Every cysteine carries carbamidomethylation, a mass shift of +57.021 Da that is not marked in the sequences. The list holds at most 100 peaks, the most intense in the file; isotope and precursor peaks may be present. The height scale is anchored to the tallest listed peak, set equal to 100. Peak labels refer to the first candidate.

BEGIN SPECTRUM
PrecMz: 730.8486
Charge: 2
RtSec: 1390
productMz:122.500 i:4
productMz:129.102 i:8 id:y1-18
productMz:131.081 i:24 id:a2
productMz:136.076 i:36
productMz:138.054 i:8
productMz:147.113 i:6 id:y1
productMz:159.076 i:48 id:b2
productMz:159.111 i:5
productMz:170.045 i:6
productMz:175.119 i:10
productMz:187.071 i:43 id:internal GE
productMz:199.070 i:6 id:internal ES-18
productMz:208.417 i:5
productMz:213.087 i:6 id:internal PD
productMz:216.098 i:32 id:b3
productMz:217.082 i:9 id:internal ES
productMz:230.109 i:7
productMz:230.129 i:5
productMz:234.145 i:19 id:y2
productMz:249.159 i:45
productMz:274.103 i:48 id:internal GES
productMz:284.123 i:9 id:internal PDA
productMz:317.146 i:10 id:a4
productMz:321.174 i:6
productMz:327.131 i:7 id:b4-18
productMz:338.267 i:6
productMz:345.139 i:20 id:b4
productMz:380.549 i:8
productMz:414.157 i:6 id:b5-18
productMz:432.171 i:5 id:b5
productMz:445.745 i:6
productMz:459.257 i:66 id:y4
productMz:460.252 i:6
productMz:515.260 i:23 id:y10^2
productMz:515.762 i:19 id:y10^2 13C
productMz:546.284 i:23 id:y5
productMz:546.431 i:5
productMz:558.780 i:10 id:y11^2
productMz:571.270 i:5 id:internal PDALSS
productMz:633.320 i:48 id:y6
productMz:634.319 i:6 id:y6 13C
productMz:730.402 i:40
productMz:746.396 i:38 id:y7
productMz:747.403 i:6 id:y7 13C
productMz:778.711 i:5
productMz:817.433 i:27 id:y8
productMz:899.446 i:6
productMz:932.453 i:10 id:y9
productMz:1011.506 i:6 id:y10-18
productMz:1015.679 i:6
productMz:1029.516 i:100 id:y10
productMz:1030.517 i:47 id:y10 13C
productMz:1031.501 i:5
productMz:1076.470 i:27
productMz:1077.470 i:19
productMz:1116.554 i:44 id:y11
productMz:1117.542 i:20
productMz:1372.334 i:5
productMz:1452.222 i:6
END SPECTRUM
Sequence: SAGESPDALSSPQSK (0.99)
Formula: C59H97N17O26
Mass error: +2.4 ppm
Share of listed intensity explained: 72%
Bonds covered: 12 of 14
Observed mass: 1459.683 Da

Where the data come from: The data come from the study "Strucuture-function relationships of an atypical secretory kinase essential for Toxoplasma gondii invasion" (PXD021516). The specimen is from Toxoplasma gondii GT1. Enzymatic digestion was performed using trypsin. MS instrument: Q Exactive Plus.